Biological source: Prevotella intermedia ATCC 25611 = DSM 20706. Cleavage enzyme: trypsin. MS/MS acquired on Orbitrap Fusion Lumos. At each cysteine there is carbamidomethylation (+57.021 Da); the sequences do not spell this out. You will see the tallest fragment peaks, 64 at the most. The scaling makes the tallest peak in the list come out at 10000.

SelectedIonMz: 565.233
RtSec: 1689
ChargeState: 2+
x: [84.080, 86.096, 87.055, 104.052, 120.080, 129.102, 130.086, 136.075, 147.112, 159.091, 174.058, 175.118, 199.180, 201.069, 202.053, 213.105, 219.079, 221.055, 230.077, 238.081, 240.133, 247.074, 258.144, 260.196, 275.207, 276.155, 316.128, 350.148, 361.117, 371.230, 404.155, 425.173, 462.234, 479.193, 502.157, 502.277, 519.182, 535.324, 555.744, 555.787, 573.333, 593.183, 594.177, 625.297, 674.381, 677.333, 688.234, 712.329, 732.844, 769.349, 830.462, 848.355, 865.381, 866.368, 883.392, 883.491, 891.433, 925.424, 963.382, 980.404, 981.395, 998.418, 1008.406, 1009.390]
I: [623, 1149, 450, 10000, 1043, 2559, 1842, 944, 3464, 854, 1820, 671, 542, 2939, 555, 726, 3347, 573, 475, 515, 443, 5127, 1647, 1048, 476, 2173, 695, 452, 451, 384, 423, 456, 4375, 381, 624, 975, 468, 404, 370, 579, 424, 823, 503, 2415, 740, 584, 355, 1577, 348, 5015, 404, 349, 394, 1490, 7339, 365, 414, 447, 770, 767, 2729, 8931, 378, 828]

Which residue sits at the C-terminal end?
The residue is lysine (K).

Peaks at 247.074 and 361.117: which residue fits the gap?
With a residue mass of 114.043, asparagine (N) matches the gap of 114.043.

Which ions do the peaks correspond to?
147.112: y1 +K; 276.155: y2 +E; 462.234: y3 +W; 625.297: y4 +Y; 712.329: y5 +S; 769.349: y6 +G; 883.392: y7 +N; 998.418: y8 +D; 247.074: b2 +MD; 361.117: b3 +N; 129.102: y1-H2O; 130.086: y1-NH3; 258.144: y2-H2O; 865.381: y7-H2O; 866.368: y7-NH3; 980.404: y8-H2O; 981.395: y8-NH3; 219.079: a2; 230.077: int. DN; 316.128: int. WE; 350.148: int. YW; 479.193: int. YWE; 84.080: K-NH3 immonium; 87.055: N immonium; 104.052: M immonium; 136.075: Y immonium; 159.091: W immonium

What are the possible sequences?
MDNGSYWEK (very strong)